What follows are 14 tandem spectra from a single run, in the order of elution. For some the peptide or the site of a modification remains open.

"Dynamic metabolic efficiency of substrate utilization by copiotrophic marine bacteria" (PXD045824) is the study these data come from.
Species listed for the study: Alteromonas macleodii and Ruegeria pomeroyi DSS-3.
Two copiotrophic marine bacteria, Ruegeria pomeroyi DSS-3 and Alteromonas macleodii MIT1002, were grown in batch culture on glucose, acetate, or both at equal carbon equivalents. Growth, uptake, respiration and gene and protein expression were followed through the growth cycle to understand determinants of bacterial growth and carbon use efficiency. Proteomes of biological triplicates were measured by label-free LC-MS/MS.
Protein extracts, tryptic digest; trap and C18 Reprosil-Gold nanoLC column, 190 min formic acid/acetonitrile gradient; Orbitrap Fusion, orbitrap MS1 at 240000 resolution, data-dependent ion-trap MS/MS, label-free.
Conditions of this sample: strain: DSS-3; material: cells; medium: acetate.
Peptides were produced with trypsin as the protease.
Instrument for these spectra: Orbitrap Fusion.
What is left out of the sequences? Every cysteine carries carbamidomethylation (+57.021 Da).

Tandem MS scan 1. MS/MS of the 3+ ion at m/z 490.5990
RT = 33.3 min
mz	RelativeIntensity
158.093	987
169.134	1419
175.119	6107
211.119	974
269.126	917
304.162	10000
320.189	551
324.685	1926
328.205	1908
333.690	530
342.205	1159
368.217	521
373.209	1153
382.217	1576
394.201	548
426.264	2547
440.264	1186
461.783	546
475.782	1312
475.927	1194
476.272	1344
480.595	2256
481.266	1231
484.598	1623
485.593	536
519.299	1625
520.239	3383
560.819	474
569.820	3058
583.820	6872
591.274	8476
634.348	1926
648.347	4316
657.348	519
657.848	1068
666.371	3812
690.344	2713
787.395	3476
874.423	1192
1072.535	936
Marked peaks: no ion series assigned
Assignment: unassigned

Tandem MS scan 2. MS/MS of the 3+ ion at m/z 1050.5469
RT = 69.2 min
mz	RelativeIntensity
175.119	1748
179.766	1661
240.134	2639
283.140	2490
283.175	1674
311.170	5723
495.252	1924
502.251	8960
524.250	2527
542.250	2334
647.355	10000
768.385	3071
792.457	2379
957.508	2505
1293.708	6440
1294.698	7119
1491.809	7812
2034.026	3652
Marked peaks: no ion series assigned
Assignment: no confident match

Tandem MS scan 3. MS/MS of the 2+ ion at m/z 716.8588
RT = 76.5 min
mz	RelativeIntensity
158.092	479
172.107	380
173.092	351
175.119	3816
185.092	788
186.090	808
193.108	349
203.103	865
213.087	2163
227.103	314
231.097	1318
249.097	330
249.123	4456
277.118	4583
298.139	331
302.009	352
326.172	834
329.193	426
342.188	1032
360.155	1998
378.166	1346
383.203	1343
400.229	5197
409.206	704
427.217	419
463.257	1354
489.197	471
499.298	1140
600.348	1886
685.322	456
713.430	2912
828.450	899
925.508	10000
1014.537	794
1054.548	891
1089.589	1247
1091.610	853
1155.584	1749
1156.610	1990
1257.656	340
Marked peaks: no ion series assigned
Assignment: unknown

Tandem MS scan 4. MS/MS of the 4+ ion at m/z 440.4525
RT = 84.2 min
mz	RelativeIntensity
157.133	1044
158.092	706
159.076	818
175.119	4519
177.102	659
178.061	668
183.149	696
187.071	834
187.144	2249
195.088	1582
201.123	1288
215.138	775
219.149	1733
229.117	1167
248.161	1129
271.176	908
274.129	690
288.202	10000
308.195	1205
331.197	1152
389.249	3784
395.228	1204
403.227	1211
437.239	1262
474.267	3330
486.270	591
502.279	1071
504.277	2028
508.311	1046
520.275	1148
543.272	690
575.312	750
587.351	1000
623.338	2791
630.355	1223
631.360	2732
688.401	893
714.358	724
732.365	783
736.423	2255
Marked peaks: no ion series assigned
Assignment: none found

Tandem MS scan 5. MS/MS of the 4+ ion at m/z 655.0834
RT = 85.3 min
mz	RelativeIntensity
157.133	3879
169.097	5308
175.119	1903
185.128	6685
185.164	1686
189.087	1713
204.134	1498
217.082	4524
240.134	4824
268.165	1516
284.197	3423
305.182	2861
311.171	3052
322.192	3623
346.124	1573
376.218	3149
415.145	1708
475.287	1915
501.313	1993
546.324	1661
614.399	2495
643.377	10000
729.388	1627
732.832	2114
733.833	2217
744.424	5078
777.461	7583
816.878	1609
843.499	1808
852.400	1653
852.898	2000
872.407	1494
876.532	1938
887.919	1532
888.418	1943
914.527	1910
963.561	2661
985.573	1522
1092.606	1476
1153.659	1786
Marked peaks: no ion series assigned
Assignment: unidentified

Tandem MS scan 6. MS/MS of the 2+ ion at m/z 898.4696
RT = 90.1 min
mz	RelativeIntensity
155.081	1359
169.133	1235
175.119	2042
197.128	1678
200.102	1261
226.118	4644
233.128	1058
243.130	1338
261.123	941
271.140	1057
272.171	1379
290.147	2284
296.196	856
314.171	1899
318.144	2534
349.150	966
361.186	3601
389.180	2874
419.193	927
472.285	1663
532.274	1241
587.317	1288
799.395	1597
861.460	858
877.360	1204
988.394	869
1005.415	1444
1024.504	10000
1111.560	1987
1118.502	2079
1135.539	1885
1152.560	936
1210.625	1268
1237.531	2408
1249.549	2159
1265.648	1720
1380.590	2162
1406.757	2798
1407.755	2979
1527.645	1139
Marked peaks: no ion series assigned
Assignment: unassigned

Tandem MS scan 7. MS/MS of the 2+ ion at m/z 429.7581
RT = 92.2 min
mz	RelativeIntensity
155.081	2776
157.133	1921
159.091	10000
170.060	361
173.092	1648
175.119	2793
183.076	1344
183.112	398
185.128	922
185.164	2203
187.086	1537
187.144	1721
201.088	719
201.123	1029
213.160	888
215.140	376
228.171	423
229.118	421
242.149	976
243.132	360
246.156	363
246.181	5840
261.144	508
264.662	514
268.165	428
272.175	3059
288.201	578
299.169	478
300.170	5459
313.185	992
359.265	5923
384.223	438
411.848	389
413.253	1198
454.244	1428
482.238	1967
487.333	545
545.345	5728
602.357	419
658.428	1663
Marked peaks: 157.133 AL-CO internal | 159.091 immonium W | 173.092 a2 | 183.076 b2-H2O | 185.128 AL internal | 185.164 LV-CO internal | 201.088 b2 | 213.160 LV internal | 228.171 y2-H2O | 246.181 y2 | 264.662 y4-NH3++ | 272.175 LW-CO internal | 300.170 LW internal | 359.265 y3 | 413.253 LWL internal | 482.238 b4-H2O | 545.345 y4 | 658.428 y5
Assignment: EALWLVK
Certainty: 0.80

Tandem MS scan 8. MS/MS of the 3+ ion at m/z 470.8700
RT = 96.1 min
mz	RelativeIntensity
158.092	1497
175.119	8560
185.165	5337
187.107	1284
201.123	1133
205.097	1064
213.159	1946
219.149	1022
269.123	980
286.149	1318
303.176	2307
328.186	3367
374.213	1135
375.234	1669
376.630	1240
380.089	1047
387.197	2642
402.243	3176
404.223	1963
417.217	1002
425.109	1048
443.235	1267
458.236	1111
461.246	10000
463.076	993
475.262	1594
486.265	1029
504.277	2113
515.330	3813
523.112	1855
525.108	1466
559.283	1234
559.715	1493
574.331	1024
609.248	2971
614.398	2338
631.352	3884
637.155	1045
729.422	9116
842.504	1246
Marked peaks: no ion series assigned
Assignment: not identified

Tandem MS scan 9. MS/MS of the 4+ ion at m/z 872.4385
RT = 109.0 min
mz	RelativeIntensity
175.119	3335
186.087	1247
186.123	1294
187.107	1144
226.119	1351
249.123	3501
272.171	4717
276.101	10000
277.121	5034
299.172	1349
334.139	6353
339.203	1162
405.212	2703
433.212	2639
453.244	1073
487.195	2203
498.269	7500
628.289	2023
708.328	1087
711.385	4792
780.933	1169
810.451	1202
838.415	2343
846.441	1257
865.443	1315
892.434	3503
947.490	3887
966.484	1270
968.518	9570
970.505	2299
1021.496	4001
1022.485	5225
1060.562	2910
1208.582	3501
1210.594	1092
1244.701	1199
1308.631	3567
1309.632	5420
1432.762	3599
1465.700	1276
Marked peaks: no ion series assigned
Assignment: unknown

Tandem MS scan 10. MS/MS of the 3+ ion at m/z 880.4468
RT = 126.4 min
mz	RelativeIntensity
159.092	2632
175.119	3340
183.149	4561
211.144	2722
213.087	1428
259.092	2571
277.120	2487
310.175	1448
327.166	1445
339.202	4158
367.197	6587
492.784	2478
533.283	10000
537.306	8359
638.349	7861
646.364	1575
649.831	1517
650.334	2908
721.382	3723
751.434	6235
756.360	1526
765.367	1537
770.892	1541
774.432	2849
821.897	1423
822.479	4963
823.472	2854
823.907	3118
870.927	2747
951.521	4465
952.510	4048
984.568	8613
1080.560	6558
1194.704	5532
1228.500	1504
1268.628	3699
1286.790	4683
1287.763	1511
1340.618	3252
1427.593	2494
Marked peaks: no ion series assigned
Assignment: unknown
Several fragments fit a peptide of similar m/z: FGTYDLEEGTDAAGMEEALTGLGYK, 3+, precursor 880.07. Ions: 310.175 y2 | 367.197 y3 | 537.306 y5 | 638.349 y6 | 751.434 y7 | 951.521 y9 | 1080.560 y10 | 1228.500 b11 | 1427.593 b14

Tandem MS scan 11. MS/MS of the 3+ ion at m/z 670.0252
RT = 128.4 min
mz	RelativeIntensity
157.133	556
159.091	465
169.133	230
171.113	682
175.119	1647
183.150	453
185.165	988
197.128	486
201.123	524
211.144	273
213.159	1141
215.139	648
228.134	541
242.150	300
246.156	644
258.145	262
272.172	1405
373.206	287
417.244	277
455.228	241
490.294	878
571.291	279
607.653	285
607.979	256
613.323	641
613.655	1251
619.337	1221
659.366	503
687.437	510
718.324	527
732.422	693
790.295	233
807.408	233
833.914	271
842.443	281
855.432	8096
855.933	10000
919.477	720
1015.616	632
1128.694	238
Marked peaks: no ion series assigned
Assignment: no confident match

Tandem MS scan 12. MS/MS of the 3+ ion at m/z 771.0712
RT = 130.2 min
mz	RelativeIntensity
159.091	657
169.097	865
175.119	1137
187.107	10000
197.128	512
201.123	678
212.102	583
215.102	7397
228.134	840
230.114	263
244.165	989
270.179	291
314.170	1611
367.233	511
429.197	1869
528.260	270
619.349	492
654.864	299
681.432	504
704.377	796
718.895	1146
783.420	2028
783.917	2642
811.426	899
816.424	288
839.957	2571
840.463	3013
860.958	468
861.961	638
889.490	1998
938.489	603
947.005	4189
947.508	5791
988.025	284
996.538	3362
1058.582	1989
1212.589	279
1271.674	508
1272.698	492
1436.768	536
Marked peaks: no ion series assigned
Assignment: not identified

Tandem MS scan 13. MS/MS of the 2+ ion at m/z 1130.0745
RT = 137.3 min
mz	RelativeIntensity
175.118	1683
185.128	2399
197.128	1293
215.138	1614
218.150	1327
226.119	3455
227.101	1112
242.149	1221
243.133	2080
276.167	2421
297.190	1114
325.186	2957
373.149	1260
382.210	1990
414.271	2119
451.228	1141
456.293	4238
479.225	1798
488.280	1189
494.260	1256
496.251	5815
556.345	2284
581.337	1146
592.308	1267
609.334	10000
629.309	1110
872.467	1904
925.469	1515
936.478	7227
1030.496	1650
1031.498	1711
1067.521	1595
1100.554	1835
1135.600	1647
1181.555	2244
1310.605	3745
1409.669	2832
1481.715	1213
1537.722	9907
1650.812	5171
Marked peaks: no ion series assigned
Assignment: unknown

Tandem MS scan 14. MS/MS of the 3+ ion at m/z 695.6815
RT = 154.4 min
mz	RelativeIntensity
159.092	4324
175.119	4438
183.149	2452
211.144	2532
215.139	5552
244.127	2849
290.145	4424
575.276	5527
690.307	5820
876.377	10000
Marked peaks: 159.092 immonium W | 175.119 y1 | 183.149 IP-CO internal | 211.144 IP internal | 215.139 a2 | 290.145 y2 | 575.276 y5 | 690.307 y6 | 876.377 y7
Assignment: EIPLMQAALEIWDGLDDR
Certainty: 0.90
Precursor error: -1.0 ppm | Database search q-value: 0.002